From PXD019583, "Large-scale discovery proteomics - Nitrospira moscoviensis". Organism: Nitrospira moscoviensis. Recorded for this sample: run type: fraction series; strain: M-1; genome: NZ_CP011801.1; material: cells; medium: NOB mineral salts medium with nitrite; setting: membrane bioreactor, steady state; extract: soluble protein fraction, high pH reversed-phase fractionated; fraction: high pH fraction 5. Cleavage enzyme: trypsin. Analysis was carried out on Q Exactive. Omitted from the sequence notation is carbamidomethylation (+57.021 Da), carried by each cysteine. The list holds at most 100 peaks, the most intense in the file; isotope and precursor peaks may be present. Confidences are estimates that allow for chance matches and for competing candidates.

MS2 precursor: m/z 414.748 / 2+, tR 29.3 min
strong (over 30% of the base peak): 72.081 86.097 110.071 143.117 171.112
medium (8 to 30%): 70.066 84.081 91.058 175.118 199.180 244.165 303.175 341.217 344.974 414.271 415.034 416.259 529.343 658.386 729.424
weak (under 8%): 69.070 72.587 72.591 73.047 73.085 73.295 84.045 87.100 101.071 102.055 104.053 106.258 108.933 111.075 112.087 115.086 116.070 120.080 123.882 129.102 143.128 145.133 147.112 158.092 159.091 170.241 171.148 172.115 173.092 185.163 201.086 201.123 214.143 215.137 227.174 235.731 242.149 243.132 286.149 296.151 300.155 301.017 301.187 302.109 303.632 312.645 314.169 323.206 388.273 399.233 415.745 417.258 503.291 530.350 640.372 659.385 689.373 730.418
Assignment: VAELLGAR (confident)
PTMs: none
Calculated monoisotopic mass: 827.4865 Da
Bond coverage: 5 of 7
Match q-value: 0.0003
Source protein: Uncharacterized protein (NITMOv2_1184, A0A0K2G9I3)
Position in protein: 146-153
Observed mass: 827.481 Da
What each peak is:
- V immonium, 72.081
- E-H2O immonium, 84.045
- L/I immonium, 86.097
- L/I immonium M+1, 87.100
- E immonium, 102.055
- R-NH3 immonium, 112.087
- a2, 143.117
- y1-NH3, 158.092
- b2, 171.112
- b2 M+1, 172.115
- internal-AE-CO, 173.092
- y1, 175.118
- internal-LL-CO, 199.180
- internal-AE, 201.086
- internal-EL-CO, 215.137
- internal-LL, 227.174
- internal-LGA, 242.149
- internal-EL, 243.132
- y3-NH3, 286.149
- b3, 300.155
- y3, 303.175
- internal-AEL, 314.169
- y4-NH3, 399.233
- y5, 529.343
- y5 M+1, 530.350
- y6-H2O, 640.372
- y6, 658.386
- y6 M+1, 659.385
- y7, 729.424